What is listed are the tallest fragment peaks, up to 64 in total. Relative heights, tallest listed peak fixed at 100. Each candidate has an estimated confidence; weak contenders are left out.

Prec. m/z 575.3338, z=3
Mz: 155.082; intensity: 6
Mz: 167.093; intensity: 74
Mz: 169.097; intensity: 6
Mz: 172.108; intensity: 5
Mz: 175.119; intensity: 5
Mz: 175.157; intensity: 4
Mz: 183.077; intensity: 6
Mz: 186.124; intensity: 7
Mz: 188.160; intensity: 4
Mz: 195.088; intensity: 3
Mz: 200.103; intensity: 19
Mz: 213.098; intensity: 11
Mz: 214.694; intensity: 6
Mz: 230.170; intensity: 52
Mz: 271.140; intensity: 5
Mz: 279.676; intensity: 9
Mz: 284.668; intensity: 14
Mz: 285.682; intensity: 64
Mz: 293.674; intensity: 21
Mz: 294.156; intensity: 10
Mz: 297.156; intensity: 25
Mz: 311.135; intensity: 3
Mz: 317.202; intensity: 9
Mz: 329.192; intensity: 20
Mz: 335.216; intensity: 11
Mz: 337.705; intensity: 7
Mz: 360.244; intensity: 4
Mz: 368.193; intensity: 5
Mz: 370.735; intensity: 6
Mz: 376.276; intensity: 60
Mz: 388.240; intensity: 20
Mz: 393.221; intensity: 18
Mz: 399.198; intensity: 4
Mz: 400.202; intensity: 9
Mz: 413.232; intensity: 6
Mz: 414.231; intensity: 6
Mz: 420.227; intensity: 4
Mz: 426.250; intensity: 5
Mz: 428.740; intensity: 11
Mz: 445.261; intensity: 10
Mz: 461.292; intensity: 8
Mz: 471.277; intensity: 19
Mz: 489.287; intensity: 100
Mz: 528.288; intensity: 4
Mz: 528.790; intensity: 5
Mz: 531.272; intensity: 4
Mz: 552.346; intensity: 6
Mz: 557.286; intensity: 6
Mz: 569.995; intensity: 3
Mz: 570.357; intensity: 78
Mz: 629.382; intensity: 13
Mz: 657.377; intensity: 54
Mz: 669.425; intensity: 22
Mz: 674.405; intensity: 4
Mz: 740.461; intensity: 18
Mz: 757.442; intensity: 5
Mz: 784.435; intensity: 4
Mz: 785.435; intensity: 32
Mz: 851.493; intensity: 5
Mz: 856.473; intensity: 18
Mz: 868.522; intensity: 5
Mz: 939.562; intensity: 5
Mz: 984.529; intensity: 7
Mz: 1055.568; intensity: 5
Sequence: [TMT6plex]-SATPAQAQAVH[Carbamidomethyl]K[TMT6plex], 90%
Error: +0.8 ppm
Backbone bonds with an ion: 10 of 11
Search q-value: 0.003
Annotation:
int. PA	169.097
int. AQ-CO	172.108
int. AQ	200.103
whole tag	230.170
int. AQA	271.140
y(2)²⁺	285.682
int. VH[Carbamidomethyl]	294.156
int. PAQ	297.156
b(1)	317.202
y(3)²⁺	335.216
a(2)	360.244
int. PAQA	368.193
y(4)²⁺	370.735
y(1)	376.276
b(2)	388.240
int. AQAQ	399.198
y(5)-NH3²⁺	426.250
a(3)	461.292
b(3)-H2O	471.277
b(3)	489.287
y(2)-H2O	552.346
y(2)	570.357
a(5)	629.382
b(5)	657.377
y(3)	669.425
y(4)	740.461
a(6)	757.442
b(6)	785.435
y(5)-NH3	851.493
b(7)	856.473
y(5)	868.522
y(6)	939.562
b(8)	984.529
b(9)	1055.568

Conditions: Enzyme: trypsin.